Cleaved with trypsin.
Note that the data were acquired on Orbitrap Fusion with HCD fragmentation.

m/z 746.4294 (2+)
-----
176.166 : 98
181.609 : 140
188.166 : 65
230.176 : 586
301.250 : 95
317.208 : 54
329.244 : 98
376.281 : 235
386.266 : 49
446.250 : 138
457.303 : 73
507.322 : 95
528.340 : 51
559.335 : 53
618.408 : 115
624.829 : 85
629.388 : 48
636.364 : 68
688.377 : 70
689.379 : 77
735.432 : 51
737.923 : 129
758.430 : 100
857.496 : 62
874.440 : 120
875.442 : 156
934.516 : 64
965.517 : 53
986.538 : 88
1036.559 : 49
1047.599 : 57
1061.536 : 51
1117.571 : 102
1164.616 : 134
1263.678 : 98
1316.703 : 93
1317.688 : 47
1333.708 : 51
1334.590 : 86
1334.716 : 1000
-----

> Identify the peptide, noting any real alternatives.
[TMT6plex]-SEIEADLEK[TMT6plex] [very strong]

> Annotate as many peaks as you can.
376.281 is y1 | 446.250 is b2 | 737.923 is precursor-NH3²⁺ | 874.440 is b6 | 618.408 is y3 | 688.377 is b4 | 317.208 is b1 | 559.335 is b3

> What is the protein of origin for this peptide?
UPF0325 protein YaeH (yaeH, P62769), residues 116 to 124.

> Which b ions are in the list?
b1, b2, b3, b4 and b6.